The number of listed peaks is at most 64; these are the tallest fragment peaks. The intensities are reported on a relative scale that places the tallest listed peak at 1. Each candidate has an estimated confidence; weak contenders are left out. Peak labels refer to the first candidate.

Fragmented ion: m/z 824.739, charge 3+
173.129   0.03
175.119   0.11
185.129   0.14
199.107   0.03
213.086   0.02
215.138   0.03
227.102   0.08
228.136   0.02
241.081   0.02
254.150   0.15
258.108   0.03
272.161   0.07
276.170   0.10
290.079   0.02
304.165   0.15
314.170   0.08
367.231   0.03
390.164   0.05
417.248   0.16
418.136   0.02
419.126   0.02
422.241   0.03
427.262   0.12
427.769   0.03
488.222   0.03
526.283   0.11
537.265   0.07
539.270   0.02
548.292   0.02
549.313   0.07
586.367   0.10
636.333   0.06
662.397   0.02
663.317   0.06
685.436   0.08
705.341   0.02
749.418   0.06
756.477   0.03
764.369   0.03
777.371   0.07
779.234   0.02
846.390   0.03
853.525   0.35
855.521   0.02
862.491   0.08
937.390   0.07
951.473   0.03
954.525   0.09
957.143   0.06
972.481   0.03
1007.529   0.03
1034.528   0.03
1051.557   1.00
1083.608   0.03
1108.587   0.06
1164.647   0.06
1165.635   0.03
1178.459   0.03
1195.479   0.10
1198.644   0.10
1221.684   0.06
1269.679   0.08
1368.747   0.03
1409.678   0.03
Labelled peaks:
175.119	y1
199.107	int. PE-CO
227.102	int. PE
228.136	int. LN
276.170	a2
290.079	int. C(cam)E
304.165	b2
390.164	int. PEY
417.248	b3
419.126	int. C(cam)EE
526.283	y8^2
548.292	b4
549.313	y4
662.397	y5
663.317	b5
937.390	b7
1034.528	y8-NH3
1051.557	y8
1164.647	y9
1178.459	b9-NH3
1195.479	b9
Peptide call: (cam)-VFIMDNC(cam)EELIPEYLNFIR
Assignment confidence: likely, 70%
Neutral mass: 2471.195 Da

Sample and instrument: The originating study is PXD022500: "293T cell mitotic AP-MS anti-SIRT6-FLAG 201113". The sample comes from Homo sapiens. Conditions of this sample: strain: HEK293T; material: cells; treatment: paclitaxel (mitotic arrest); time: mitosis; medium: DMEM with 10% fetal bovine serum; extract: anti-FLAG immunoprecipitation, in-gel digest. The proteins had been digested by trypsin. The measurements used Q Exactive HF as the mass spectrometer and HCD for fragmentation.